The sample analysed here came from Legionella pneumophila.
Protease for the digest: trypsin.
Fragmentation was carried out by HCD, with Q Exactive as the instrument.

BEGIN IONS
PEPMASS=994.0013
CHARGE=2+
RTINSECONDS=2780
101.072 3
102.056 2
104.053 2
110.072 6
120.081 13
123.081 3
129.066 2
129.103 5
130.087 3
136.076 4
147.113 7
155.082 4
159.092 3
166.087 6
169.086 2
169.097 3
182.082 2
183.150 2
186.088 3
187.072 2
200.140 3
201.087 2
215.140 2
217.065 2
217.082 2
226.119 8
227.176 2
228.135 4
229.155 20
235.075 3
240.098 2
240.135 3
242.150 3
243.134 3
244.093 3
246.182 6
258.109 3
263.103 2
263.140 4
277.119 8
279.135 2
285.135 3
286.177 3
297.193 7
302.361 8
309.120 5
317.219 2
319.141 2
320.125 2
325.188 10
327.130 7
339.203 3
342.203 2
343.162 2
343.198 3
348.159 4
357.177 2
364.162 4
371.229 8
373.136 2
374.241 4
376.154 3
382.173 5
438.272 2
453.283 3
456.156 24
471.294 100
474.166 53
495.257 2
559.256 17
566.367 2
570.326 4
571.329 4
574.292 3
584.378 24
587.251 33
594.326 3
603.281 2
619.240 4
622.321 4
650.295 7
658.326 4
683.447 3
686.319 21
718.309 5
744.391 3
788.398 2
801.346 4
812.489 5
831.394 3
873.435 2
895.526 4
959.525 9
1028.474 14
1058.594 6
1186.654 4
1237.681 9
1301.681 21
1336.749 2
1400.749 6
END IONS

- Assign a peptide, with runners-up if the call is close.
  1) (pyro)-QQSM(ox)LVDQVM(ox)EVLPGAVK [99%]

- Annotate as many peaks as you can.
  y5 (471.294), b4 (474.166), b5 (587.251), b4-H2O (456.156), y6 (584.378), y12 (1301.681), b6 (686.319), y2-NH3 (229.155), a5 (559.256), b9 (1028.474), PGAV internal (325.188), y9 (959.525), y12-CH4SO (1237.681), PGA internal (226.119), b3 (327.130), y1 (147.113), y2 (246.182), y13 (1400.749), y10 (1058.594), y1-H2O (129.103), y8 (812.489), b3-H2O (309.120), y4 (374.241), y9-CH4SO (895.526), QV internal (228.135), b6-CH4SO (622.321), a6 (658.326), SM(ox)L internal (348.159), b7 (801.346), y11 (1186.654), PG internal (155.082), y7 (683.447), VM(ox)E internal (376.154), SM(ox) internal (235.075), LPGA internal (339.203), Q immonium (101.072), QV-CO internal (200.140), y1-NH3 (130.087), DQ internal (244.093), M immonium (104.053), y13-CH4SO (1336.749), EVL internal (342.203), VDQ internal (343.162), b2 (240.098), SM(ox)-H2O internal (217.065), y3 (317.219), E immonium (102.056), GA internal (129.066)